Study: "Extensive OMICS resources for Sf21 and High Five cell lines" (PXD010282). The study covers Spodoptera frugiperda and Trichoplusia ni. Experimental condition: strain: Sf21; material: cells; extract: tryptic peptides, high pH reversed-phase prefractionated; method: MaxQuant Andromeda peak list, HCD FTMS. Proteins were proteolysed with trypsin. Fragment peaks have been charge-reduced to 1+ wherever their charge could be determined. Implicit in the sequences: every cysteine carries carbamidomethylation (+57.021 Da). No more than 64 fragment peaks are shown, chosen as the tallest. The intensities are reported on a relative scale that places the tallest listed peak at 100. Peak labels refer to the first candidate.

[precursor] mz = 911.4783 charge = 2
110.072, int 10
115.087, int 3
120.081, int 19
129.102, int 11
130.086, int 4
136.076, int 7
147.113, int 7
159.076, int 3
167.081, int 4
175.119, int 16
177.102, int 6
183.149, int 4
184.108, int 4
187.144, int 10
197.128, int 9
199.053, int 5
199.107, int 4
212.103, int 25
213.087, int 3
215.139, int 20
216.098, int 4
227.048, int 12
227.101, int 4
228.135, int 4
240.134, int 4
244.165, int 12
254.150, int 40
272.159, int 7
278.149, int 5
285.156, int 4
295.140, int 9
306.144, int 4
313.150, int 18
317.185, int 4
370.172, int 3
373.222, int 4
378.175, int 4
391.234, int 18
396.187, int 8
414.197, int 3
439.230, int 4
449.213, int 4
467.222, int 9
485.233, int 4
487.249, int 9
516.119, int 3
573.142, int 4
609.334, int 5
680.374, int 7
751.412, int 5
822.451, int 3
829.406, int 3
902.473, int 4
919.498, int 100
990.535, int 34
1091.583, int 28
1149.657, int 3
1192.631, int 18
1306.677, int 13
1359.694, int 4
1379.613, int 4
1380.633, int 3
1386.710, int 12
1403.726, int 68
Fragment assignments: 175.119 = y1 +R | 439.230 = y3 +TY | 609.334 = y5 +GL | 680.374 = y6 +A | 751.412 = y7 +A | 822.451 = y8 +A | 919.498 = y9 +P | 990.535 = y10 +A | 1091.583 = y11 +T | 1192.631 = y12 +T | 1306.677 = y13 +N | 1403.726 = y14 +P | 215.139 = b2 +LT | 272.159 = b3 +G | 1386.710 = y14-NH3 | 197.128 = b2-H2O | 254.150 = b3-H2O | 187.144 = a2 | 244.165 = a3 | 902.473 = precursor-H2O(2+) | 159.076 = int. TG | 184.108 = int. PN-CO | 212.103 = int. PN | 216.098 = int. NT | 240.134 = int. APA | 295.140 = int. PNT-H2O | 306.144 = int. TGF | 313.150 = int. PNT | 414.197 = int. PNTT | 485.233 = int. PNTTA | 120.081 = imm(F) | 136.076 = imm(Y)
Match: LTGFPNTTAPAAAGLTYR
ID confidence: very high
Theoretical neutral mass: 1820.9421 Da
Precursor error: -0.0 ppm
Intensity explained: 75%
Bond coverage: 14 of 17
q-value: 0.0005